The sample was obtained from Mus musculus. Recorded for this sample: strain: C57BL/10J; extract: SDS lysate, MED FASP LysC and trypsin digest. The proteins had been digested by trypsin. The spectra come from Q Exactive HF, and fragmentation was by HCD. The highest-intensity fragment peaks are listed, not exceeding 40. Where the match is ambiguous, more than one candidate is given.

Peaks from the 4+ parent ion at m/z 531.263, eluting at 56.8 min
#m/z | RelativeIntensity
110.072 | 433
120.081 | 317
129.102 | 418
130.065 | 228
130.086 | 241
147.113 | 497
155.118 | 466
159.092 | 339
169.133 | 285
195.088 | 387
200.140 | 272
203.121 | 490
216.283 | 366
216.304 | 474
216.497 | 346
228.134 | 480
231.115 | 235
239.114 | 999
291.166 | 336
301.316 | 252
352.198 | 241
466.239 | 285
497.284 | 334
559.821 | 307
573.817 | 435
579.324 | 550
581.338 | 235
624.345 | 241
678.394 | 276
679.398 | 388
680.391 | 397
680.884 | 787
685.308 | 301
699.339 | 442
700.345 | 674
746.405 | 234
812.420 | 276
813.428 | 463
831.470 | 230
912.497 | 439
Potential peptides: {"ETRNSWDSPAFSNDVIRK": "60%", "something unlisted": "40%"}
Measured neutral mass: 2121.023 Da
Marked peaks: 147.113: y1+, 573.817: y10++, 129.102: y1-H2O+, 159.092: imm W, 120.081: imm F, 200.140: y3-NH3++, 130.086: y1-NH3+, 831.470: y7+